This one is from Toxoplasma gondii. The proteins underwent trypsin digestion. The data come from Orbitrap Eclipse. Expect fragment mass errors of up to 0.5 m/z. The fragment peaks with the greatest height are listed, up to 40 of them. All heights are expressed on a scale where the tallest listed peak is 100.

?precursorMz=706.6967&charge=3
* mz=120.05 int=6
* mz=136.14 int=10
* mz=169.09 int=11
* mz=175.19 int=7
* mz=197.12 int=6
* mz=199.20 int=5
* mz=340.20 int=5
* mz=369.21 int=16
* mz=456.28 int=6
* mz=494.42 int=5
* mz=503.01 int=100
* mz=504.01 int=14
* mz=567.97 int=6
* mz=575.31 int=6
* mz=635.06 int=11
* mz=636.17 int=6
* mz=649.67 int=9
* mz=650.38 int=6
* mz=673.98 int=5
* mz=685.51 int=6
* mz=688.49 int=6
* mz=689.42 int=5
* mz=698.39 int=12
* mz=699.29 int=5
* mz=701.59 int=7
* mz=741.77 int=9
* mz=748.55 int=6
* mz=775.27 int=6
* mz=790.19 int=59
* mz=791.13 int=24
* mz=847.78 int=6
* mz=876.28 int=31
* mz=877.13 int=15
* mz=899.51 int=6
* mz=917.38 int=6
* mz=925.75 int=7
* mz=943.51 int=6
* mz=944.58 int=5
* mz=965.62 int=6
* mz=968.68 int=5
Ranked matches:
#1 GNPVGDPSSMGDPGIRPPVLR (confidence 0.90)
Formula: C90H148N28O29S; Calculated monoisotopic mass: 2117.0688 Da; Intensity explained: 54%; Backbone bonds with an ion: 9 of 20; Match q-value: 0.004; Source protein: Perforin-like protein PLP1 (PLP1, S8F8Y9); Position in protein: 489-509
Assigned peaks: [(175.19, "y1"), (340.20, "a4"), (369.21, "y3-H2O or y6^2+"), (503.01, "y9^2+"), (635.06, "b14^2+"), (649.67, "y19^3+"), (741.77, "y14^2+"), (790.19, "y15^2+"), (847.78, "y16^2+"), (876.28, "y17^2+"), (925.75, "y18^2+")]